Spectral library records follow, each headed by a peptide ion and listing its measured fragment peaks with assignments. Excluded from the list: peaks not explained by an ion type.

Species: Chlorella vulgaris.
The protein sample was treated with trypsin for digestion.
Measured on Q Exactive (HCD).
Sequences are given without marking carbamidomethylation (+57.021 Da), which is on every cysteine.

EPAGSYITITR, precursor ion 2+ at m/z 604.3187
101.071	24	AG-CO internal
102.055	19	a(1)
129.066	21	AG internal
136.076	69	imm(Y)
141.102	17	PA-CO internal
158.092	15	y(1)-NH3
169.097	20	PA internal
175.119	57	y(1)
198.087	36	AGS-H2O internal
199.108	23	a(2)
209.092	46	b(2)-H2O
216.097	25	AGS internal
259.140	16	y(2)-NH3
276.167	36	y(2)
337.150	27	b(4)-H2O
379.159	16	AGSY internal
389.251	30	y(3)
424.183	28	b(5)-H2O
490.299	100	y(4)
766.446	75	y(6)
853.480	41	y(7)
910.497	60	y(8)
981.537	60	y(9)
Estimated confidence: firm

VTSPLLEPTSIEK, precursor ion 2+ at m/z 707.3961
102.055	21	imm(E)
129.102	81	y(1)-H2O
130.086	17	y(1)-NH3
147.113	29	y(1)
173.128	29	a(2)
183.113	55	b(2)-H2O
201.123	22	b(2)
258.145	14	y(2)-H2O
270.144	25	b(3)-H2O
280.165	21	SPL-H2O internal
298.175	29	SPL internal
324.228	14	PLL internal
476.268	13	y(4)
563.823	32	y(10)(2+)
674.372	100	y(6)
785.399	18	y(7)-H2O
803.412	44	y(7)
916.496	54	y(8)
1029.579	23	y(9)
1126.635	35	y(10)
1213.653	15	y(11)
Estimated confidence: firm

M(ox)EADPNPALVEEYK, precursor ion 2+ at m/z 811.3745
102.055	12	imm(E)
129.102	64	y(1)-H2O
130.086	13	y(1)-NH3
136.076	39	imm(Y)
141.102	10	PA-CO internal
147.113	43	y(1)
169.097	14	PA internal
212.103	44	PN internal
213.087	10	b(2)-CH4SO
249.090	36	a(2)
259.074	28	b(2)-H2O
277.085	97	b(2)
284.123	16	b(3)-CH4SO
310.176	26	y(2)
348.122	53	b(3)
380.192	8	PNPA internal
399.150	35	b(4)-CH4SO
463.148	53	b(4)
568.262	13	y(4)
580.301	11	y(10)(2+)
639.329	11	PALVEE internal
667.326	14	y(5)
780.421	12	y(6)
948.501	62	y(8)
1159.595	100	y(10)
1274.629	9	y(11)
Estimated confidence: firm

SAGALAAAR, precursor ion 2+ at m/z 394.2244
131.082	100	a(2)
158.092	17	y(1)-NH3
159.077	51	b(2)
175.119	53	y(1)
200.103	8	AGA internal
214.118	8	AAA internal
216.098	44	b(3)
229.131	13	y(2)-NH3
242.150	9	GAL internal
246.156	24	y(2)
259.140	7	a(4)
287.134	9	b(4)
388.226	46	y(4)
501.315	43	y(5)
572.353	13	y(6)
629.374	79	y(7)
Estimated confidence: firm